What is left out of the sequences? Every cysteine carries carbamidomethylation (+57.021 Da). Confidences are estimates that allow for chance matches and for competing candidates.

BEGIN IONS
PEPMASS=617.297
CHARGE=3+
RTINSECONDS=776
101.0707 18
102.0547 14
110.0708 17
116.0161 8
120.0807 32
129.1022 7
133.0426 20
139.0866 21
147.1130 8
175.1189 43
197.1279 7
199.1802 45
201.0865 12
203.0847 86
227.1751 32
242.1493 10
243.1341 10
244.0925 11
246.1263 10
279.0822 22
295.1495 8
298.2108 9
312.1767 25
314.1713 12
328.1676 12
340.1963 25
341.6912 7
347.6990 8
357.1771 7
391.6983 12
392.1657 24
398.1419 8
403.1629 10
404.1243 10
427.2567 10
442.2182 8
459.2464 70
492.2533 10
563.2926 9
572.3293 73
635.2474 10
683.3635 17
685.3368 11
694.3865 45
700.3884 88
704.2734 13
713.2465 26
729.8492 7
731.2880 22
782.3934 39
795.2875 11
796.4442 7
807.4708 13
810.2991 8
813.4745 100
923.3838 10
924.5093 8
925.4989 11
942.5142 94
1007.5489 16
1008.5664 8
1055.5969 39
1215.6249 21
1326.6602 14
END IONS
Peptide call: M[Oxidation]MLDQCLELQLFHR
Posterior probability: 80%
Alternatives: MM[Oxidation]LDQCLELQLFHR (20%)
Positional isomers that this scan does not fully resolve.
Explained peaks for the first candidate: y1+ 175.1189, y2+ 312.1767, y3+ 459.2464, y4+ 572.3293, y5+ 700.3884, y6+ 813.4745, y7+ 942.5142, y8+ 1055.5969, y9+ 1215.6249, b2+ 279.0822, b3+ 392.1657, b5+ 635.2474, b6+ 795.2875, y2-NH3+ 295.1495, y3-NH3+ 442.2182, y5-NH3+ 683.3635, y6-NH3+ 796.4442, y7-H2O+ 924.5093, y10-NH3+ 1326.6602, b3-CH4SO+ 328.1676, b6-CH4SO+ 731.2880, internal LQ 242.1493, internal LE 243.1341, internal DQ 244.0925, internal LDQ 357.1771, internal CLE 403.1629, internal DQC 404.1243, imm Q 101.0707, imm E 102.0547, imm H 110.0708, imm F 120.0807, imm C(cam) 133.0426

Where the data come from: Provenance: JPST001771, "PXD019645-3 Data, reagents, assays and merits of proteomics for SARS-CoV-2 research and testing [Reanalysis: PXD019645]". The sample: material: cells. Protease: trypsin. Instrument = Orbitrap Fusion Lumos.